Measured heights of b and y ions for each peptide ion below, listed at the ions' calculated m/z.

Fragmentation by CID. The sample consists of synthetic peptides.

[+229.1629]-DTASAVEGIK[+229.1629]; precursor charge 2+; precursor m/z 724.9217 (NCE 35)
345.20=0.33 b1;376.28=0.56 y1;387.75=0.02 y5(2+);423.27=0.03 y6(2+);446.24=0.20 b2;466.78=0.02 y7(2+);489.36=0.20 y2;502.30=0.04 y8(2+);
517.28=0.35 b3;546.38=0.84 y3;552.83=0.04 y9(2+);604.31=0.33 b4;675.35=1.00 b5;774.42=0.86 b6;845.53=0.23 y6;903.46=0.83 b7;
932.56=0.39 y7;960.48=0.27 b8;1003.60=0.22 y8;1073.57=0.37 b9;1104.65=0.36 y9

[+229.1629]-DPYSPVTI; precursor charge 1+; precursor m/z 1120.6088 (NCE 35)
345.20=0.28 b1;429.27=0.11 y4;442.25=0.04 b2;516.30=0.07 y5;605.31=0.33 b3;692.35=1.00 b4;776.42=0.45 y7;789.40=0.08 b5;
888.47=0.81 b6;989.51=0.60 b7

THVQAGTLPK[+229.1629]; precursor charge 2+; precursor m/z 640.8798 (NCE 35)
239.11=0.16 b2;338.18=0.24 b3;376.28=0.06 y1;466.24=0.13 b4;472.29=0.04 y7(2+);473.33=1.00 y2;521.83=0.04 y8(2+);537.28=0.25 b5;
586.41=0.24 y3;590.36=0.09 y9(2+);594.30=0.13 b6;687.46=0.12 y4;695.35=0.13 b7;744.48=0.43 y5;808.43=0.51 b8;815.52=0.28 y6;
905.48=0.01 b9;943.58=0.28 y7;1042.65=0.23 y8

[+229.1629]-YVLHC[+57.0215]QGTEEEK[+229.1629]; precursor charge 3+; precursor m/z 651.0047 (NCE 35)
188.64=0.02 y1(2+);371.73=0.15 b4(2+);376.28=0.40 y1;382.21=0.01 y4(2+);393.23=0.03 b1;432.73=0.04 y5(2+);451.74=0.26 b5(2+);461.24=0.03 y6(2+);
492.30=0.06 b2;505.32=0.43 y2;515.77=0.29 b6(2+);544.28=0.68 b7(2+);594.81=0.13 b8(2+);605.39=0.50 b3;634.36=0.37 y3;659.33=0.12 b9(2+);
673.81=0.13 y9(2+);723.85=0.29 b10(2+);730.36=0.03 y10(2+);742.44=0.36 b4;763.40=0.25 y4;779.89=0.11 y11(2+);788.37=0.05 b11(2+);864.45=0.10 y5;
902.48=1.00 b5;921.47=0.31 y6;1030.53=0.03 b6;1049.53=0.05 y7;1087.56=0.44 b7;1209.56=0.04 y8

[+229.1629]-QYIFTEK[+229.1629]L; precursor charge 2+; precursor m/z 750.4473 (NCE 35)
358.23=0.56 b1;489.36=0.56 y2;490.30=0.09 y6(2+);521.29=0.70 b2;571.84=0.01 y7(2+);618.40=0.21 y3;634.38=0.67 b3;684.90=0.80 b7(2+);
719.45=0.52 y4;781.44=0.30 b4;866.52=1.00 y5;882.49=0.14 b5;979.60=0.57 y6;1011.53=0.36 b6;1142.67=0.76 y7

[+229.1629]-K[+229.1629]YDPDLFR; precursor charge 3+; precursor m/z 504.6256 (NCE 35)
175.12=0.01 y1;294.22=0.01 b1(2+);433.26=1.00 b3(2+);435.27=0.15 y3;539.30=0.24 b5(2+);595.84=0.04 b6(2+);647.35=0.32 y5;669.38=0.06 b7(2+)

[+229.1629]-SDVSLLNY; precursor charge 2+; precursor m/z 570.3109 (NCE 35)
182.08=0.09 y1;296.12=0.47 y2;409.21=0.19 y3;432.23=0.03 b2;522.29=0.09 y4;531.30=0.14 b3;609.32=0.06 y5;618.33=0.12 b4;
731.41=0.94 b5;844.50=1.00 b6;958.54=0.19 b7

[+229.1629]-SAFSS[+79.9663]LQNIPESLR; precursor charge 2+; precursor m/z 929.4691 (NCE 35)
317.20=0.03 b1;375.24=0.09 y3;388.24=0.05 b2;414.73=0.02 y7(2+);504.28=0.01 y4;535.31=0.07 b3;601.33=0.48 y5;618.80=0.02 y10(2+);
622.34=0.11 b4;662.32=0.05 y11(2+);714.41=0.17 y6;735.85=0.04 y12(2+);771.37=0.06 y13(2+);789.34=0.06 b5;828.46=0.19 y7;902.42=1.00 b6;
956.52=0.09 y8;1030.48=0.08 b7;1069.60=0.18 y9;1144.52=0.09 b8;1236.60=0.04 y10;1257.61=0.30 b9;1323.63=0.03 y11;1354.66=0.02 b10;
1470.70=0.02 y12;1483.70=0.06 b11;1541.74=0.03 y13;1683.82=0.05 b13

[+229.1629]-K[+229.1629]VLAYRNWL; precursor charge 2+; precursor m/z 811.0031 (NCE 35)
318.18=0.02 y2;432.22=0.02 y3;435.81=0.18 b4(2+);517.34=0.36 b5(2+);517.79=0.05 y8(2+);587.43=0.59 b1;588.33=0.25 y4;595.39=0.74 b6(2+);
652.42=0.82 b7(2+);686.50=0.23 b2;745.46=1.00 b8(2+);751.39=0.20 y5;799.58=0.20 b3;822.43=0.20 y6;870.62=0.28 b4;935.51=0.27 y7;
1033.68=0.15 b5;1034.58=0.51 y8;1189.78=0.02 b6;1303.83=0.01 b7

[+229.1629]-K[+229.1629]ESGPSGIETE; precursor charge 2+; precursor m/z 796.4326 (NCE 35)
479.29=0.01 b5(2+);522.81=0.09 b6(2+);551.32=0.22 b7(2+);587.43=0.05 b1;607.86=0.28 b8(2+);672.38=1.00 b9(2+);716.47=0.09 b2;722.91=0.42 b10(2+);
732.34=0.11 y7;789.36=0.01 y8;803.50=0.02 b3;860.52=0.06 b4;876.39=0.02 y9;1044.61=0.03 b6;1101.63=0.03 b7;1214.71=0.05 b8;
1343.76=0.02 b9

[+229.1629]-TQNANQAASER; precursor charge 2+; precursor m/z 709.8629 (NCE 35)
304.16=0.10 y2;331.22=0.43 b1;388.19=0.03 y7(2+);391.19=0.14 y3;459.28=0.41 b2;462.23=0.28 y4;533.27=0.23 y5;544.76=0.08 y10(2+);
573.32=0.66 b3;644.36=0.46 b4;661.33=0.31 y6;758.40=0.46 b5;775.37=0.39 y7;846.41=0.45 y8;886.46=0.57 b6;957.50=0.62 b7;
960.45=0.68 y9;1028.53=1.00 b8;1088.51=0.76 y10;1115.56=0.25 b9;1244.61=0.83 b10

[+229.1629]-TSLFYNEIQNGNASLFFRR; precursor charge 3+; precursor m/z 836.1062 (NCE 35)
313.18=0.03 y4(2+);331.22=0.08 b1;369.72=0.02 y5(2+);413.24=0.05 y6(2+);418.25=0.14 b2;448.76=0.06 y7(2+);478.29=0.04 y3;505.78=0.02 y8(2+);
531.33=0.28 b3;534.29=0.18 y9(2+);591.31=0.17 y10(2+);625.36=0.03 y4;655.34=0.09 y11(2+);678.40=0.75 b4;711.88=1.00 y12(2+);738.44=0.02 y5;
776.40=0.10 y13(2+);825.47=0.13 y6;841.47=0.30 b5;896.51=0.04 y7;914.96=0.21 y15(2+);955.51=0.31 b6;988.49=0.35 y16(2+);1010.55=0.03 y8;
1045.03=0.18 y17(2+);1067.57=0.05 y9;1084.55=0.92 b7;1088.55=0.55 y18(2+);1166.60=0.71 b18(2+);1181.62=0.07 y10;1197.64=0.34 b8;1309.68=0.02 y11;
1325.69=0.12 b9;1422.76=0.03 y12;1439.74=0.03 b10;1496.76=0.03 b11;1610.80=0.02 b12;1681.84=0.02 b13

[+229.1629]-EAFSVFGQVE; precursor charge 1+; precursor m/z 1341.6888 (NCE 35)
430.25=0.07 b2;577.32=0.17 b3;664.35=0.25 b4;763.42=0.43 b5;910.49=0.48 b6;912.45=0.01 y8;967.51=0.22 b7;983.48=0.01 y9;
1095.57=0.98 b8;1194.64=1.00 b9

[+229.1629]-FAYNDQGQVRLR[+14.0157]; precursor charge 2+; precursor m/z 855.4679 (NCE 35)
302.22=0.02 y2;377.24=0.04 b1;435.77=0.02 y7(2+);448.28=0.04 b2;611.34=0.04 b3;667.35=0.02 y11(2+);704.86=0.04 b10(2+);725.38=0.06 b4;
742.47=0.03 y6;761.40=0.06 b11(2+);840.41=1.00 b5;870.53=0.50 y7;968.47=0.04 b6;985.55=0.02 y8;1025.49=0.01 b7;1099.60=0.01 y9;
1153.55=0.02 b8;1252.62=0.02 b9;1408.72=0.02 b10;1521.80=0.05 b11